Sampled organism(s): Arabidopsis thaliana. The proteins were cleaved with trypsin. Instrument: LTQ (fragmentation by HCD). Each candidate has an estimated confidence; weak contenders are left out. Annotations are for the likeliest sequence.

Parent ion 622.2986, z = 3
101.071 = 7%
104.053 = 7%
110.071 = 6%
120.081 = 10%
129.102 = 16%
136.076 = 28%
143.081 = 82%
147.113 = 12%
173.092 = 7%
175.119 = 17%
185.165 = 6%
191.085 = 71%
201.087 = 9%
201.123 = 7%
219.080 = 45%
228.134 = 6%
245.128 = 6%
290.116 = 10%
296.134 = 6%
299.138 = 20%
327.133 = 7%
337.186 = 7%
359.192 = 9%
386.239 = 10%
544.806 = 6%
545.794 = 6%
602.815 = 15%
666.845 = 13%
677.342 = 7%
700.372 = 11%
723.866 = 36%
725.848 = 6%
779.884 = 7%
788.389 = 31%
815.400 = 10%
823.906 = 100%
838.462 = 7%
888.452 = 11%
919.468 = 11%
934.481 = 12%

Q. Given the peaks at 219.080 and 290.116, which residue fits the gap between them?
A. The gap equals 71.036 and corresponds to alanine (A), which has a residue mass of 71.037.

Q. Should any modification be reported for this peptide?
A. No, there is none to report.

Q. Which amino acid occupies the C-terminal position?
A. Arginine, i.e. R.

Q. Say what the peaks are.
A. 101.07 [immonium Q], 104.05 [immonium M], 120.08 [immonium F], 173.09 [internal-AE-CO], 175.12 [y(1)], 191.09 [a(2)], 201.09 [internal-AE], 219.08 [b(2)], 290.12 [b(3)], 545.79 [y(9) 2+], 602.82 [y(10) 2+], 666.85 [y(11) 2+], 723.87 [y(12) 2+], 788.39 [y(13) 2+], 815.40 [y(14)-NH3 2+], 823.91 [y(14) 2+], 934.48 [y(8)]

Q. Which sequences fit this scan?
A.
  SMAENQNRPPSTMFVR (confident)